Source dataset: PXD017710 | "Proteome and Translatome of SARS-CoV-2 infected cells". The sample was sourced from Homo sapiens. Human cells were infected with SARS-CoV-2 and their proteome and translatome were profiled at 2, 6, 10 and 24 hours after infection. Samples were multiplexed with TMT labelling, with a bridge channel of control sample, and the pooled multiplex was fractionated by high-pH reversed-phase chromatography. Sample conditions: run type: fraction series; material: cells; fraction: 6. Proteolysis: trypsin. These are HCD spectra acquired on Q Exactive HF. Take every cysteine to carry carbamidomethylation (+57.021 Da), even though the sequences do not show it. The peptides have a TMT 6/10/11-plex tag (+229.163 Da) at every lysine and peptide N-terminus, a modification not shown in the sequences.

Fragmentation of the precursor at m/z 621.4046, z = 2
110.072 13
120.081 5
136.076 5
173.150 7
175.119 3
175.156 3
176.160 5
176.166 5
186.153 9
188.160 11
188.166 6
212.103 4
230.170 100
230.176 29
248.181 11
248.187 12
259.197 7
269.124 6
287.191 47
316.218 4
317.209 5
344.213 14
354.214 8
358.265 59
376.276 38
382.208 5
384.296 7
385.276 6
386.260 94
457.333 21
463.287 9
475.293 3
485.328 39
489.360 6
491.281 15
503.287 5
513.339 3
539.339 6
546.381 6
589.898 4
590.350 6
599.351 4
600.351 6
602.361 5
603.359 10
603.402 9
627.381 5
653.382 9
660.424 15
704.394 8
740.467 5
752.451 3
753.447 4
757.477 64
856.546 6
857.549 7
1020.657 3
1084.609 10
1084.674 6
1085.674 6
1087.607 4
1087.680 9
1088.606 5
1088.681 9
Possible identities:
1. GVVPGGGLK (near certain, 99%)
Molecular formula: C51[13C]8H102N12[15N]2O14
Calculated mass: 1240.7909 Da
Precursor neutral mass: 1240.795 Da
Assigned peaks: internal PGG at 212.103, tag ion at 230.170, a1 at 259.197, internal PGGG at 269.124, b1 at 287.191, a2 at 358.265, y1 at 376.276, internal PGGGL at 382.208, b2 at 386.260, a3 at 457.333, b3 at 485.328, y2 at 489.360, y3 at 546.381, y4 at 603.402, y5 at 660.424, b7 at 753.447, y6 at 757.477, y7 at 856.546